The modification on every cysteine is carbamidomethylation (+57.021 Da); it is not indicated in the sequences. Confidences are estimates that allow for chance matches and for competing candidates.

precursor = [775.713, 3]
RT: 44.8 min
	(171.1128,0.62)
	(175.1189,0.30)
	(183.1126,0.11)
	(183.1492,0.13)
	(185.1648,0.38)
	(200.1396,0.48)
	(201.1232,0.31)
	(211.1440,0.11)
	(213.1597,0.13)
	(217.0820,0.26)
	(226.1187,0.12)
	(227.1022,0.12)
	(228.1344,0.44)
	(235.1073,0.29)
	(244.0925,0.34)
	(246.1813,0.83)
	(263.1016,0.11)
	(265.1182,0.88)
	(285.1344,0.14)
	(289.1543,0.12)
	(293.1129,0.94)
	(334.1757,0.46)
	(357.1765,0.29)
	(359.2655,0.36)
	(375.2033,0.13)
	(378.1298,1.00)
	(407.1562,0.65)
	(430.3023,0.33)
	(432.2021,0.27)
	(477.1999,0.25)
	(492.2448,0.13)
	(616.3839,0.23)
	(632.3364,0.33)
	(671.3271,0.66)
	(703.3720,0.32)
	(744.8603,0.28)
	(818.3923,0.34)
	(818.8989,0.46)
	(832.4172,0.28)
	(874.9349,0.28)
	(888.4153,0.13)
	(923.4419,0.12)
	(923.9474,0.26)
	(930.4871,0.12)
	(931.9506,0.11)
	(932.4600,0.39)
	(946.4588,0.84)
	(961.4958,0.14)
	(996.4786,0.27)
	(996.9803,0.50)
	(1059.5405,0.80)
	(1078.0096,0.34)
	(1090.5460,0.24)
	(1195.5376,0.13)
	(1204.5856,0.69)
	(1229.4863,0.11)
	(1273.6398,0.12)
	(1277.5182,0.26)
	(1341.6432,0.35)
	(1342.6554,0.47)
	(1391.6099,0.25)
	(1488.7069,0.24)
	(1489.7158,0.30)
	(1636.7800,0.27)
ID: GIYENIFFHNESEEWAIVK
Match confidence: confident, 99%
Modifications: none; Molecular formula: C109H153N25O32; Share of listed intensity explained: 47%; Backbone bonds with an ion: 14 of 18; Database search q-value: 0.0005; Measured neutral mass: 2324.117 Da
Peaks accounted for: 171.1128 = b2; 246.1813 = y2; 334.1757 = b3; 357.1765 = internal-ENI; 359.2655 = y3; 375.2033 = internal-NIF; 407.1562 = internal-YEN; 430.3023 = y4; 432.2021 = internal-FFH; 616.3839 = y5; 671.3271 = y11²⁺; 744.8603 = y12²⁺; 818.3923 = y13²⁺; 818.8989 = y13²⁺+i; 874.9349 = y14²⁺; 923.4419 = y15-NH3²⁺; 923.9474 = y15-NH3²⁺+i; 931.9506 = y15²⁺; 961.4958 = y8; 996.4786 = y16²⁺; 996.9803 = y16²⁺+i; 1078.0096 = y17²⁺; 1090.5460 = y9; 1204.5856 = y10; 1341.6432 = y11; 1342.6554 = y11+i; 1488.7069 = y12; 1489.7158 = y12+i

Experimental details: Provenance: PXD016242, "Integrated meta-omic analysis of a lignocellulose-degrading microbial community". The sample: organism: SEM1b microbial consortium (Ruminiclostridium thermocellum, Coprothermobacter proteolyticus, Methanothermobacter thermautotrophicus and others); material: cells from culture; medium: spruce cellulose medium; time: 13 h. The protease here was trypsin. Mass spectrometer Q Exactive, fragmentation HCD.